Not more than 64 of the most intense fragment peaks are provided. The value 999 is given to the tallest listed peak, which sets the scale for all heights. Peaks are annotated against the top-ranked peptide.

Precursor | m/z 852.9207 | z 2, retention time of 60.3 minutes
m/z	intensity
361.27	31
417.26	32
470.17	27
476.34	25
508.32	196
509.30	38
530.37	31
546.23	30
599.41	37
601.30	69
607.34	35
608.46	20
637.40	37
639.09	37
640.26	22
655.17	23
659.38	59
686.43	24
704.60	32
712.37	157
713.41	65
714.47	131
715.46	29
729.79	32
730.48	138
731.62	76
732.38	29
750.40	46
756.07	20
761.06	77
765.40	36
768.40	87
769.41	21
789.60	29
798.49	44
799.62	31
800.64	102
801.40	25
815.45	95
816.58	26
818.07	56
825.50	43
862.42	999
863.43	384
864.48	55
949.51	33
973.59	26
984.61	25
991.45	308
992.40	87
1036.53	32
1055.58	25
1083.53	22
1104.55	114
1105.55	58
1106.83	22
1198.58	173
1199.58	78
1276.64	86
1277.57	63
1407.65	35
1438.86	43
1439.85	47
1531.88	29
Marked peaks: 862.42 y8 | 863.43 y8 isotope | 991.45 y9 | 714.47 b6 | 1104.55 y10 | 815.45 a7 | 992.40 y9 isotope | 1276.64 y11 | 761.06 y13 2+ | 601.30 b5 | 1277.57 y11 isotope | 1105.55 y10 isotope | 825.50 b7-H2O | 765.40 y7 | 607.34 y5 | 1407.65 y12 | 361.27 y3 | 715.46 b6 isotope | 476.34 y4 | 686.43 a6
Assignment: AILMD(+57.02)LEPGTMDSVR (prob. 70%)
Observed mass: 1703.827 Da

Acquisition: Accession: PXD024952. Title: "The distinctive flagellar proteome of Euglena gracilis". The sample derives from Euglena gracilis. Recorded for this sample: strain: Z1; medium: Hutner's medium; material: flagellar fraction. Digest: trypsin. Fragmentation by CID; spectra measured on LTQ Orbitrap Velos. Low-resolution MS/MS; allow 0.5 m/z on fragment masses.